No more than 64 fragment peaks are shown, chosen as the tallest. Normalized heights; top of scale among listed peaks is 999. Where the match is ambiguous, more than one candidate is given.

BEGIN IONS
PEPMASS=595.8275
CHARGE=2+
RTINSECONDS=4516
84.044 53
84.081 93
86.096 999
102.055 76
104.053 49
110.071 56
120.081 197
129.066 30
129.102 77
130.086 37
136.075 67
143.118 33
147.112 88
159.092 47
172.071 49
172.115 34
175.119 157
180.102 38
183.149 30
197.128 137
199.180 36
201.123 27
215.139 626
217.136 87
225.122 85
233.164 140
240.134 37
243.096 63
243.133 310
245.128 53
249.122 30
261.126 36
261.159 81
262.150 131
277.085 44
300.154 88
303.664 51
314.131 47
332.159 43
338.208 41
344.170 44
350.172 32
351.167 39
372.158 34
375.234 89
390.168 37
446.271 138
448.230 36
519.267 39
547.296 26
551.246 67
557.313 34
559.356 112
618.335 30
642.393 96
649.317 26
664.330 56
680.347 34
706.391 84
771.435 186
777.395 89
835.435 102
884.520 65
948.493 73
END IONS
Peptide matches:
- ELIEM[+15.9949]LAISR, probability 99%
Modified residues: oxidation on M5 | Chemical formula: C51H91N13O17S | Intensity explained: 60% | Bond coverage: 8 of 9 | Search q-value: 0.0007 | Protein match: Mediator of RNA polymerase II transcription subunit 4 (MED4, Q9NPJ6) | Precursor neutral mass: 1189.640 Da | Residues whose order the peaks leave open: E1-L2
Identified fragments:
y1: 175.119
y2: 262.150
y3: 375.234
y4: 446.271
y5: 559.356
y6: 706.391
y7: 835.435
b2: 243.133
y6-CH4SO: 642.393
y7-CH4SO: 771.435
y8-CH4SO: 884.520
b2-H2O: 225.122
b3-H2O: 338.208
a1: 102.055
a2: 215.139
internal IS: 201.123
internal M[+15.9949]L: 261.126
internal EM[+15.9949]: 277.085
internal IEM[+15.9949]-H2O: 372.158
internal IEM[+15.9949]: 390.168
imm(E-H2O): 84.044
imm(L/I): 86.096
imm(M): 104.053

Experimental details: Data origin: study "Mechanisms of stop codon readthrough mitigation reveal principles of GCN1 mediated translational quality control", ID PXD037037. Organisms in this study: Caenorhabditis elegans and Homo sapiens. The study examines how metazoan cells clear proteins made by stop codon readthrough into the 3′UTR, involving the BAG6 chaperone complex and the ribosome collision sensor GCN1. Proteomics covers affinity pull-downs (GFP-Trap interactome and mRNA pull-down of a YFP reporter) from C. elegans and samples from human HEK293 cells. Proteins were cut into peptides with trypsin. Which instrument and fragmentation? Q Exactive HF and HCD.